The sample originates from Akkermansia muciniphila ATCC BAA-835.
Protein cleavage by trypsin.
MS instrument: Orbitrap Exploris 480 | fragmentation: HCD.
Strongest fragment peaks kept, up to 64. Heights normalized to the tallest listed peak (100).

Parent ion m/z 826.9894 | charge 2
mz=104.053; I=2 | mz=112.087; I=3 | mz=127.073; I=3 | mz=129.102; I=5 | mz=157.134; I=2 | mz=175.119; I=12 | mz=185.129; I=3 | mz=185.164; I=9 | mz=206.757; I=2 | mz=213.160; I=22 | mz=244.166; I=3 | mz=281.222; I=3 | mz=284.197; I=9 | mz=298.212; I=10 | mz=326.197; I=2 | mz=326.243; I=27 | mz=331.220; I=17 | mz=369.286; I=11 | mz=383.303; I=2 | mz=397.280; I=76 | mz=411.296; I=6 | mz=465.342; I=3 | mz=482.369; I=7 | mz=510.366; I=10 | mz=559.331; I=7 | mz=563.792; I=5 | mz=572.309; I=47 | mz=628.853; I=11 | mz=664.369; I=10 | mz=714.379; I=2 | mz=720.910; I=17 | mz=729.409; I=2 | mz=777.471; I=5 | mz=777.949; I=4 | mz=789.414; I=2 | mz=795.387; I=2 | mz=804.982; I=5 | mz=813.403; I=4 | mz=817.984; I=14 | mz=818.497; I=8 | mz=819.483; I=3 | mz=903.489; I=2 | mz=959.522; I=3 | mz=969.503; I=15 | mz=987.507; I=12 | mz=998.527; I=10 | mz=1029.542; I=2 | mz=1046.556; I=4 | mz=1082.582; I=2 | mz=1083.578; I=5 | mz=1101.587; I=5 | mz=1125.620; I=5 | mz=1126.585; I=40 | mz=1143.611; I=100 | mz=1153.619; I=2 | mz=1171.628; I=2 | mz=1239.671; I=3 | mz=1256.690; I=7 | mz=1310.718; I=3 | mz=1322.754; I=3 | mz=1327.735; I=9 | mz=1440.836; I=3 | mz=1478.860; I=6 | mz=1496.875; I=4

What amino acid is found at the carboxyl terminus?
Arginine, i.e. R.

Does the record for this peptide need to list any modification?
The answer is no.

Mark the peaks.
112.087 [imm. R-NH3]; 157.134 [IA-CO internal]; 175.119 [y1]; 185.129 [IA internal]; 185.164 [a2]; 213.160 [b2]; 298.212 [LIA internal]; 326.243 [b3]; 331.220 [y2]; 369.286 [a4]; 397.280 [b4]; 411.296 [LIAI internal]; 482.369 [a5]; 510.366 [b5]; 559.331 [y4]; 563.792 [y10-NH3 2+]; 572.309 [y10 2+]; 628.853 [y11 2+]; 664.369 [y12 2+]; 720.910 [y13 2+]; 789.414 [y6]; 817.984 [parent-H2O 2+]; 959.522 [y8]; 1029.542 [y9-NH3]; 1046.556 [y9]; 1126.585 [y10-NH3]; 1143.611 [y10]; 1239.671 [y11-NH3]; 1256.690 [y11]; 1310.718 [y12-NH3]; 1322.754 [b13]; 1327.735 [y12]; 1478.860 [b14]

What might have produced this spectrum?
1. VLIAIPSGITEVERR (confidence 99%)

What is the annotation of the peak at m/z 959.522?
m/z 959.522 is labelled y8, which refers to the last 8 residues (GITEVERR), charge 1+.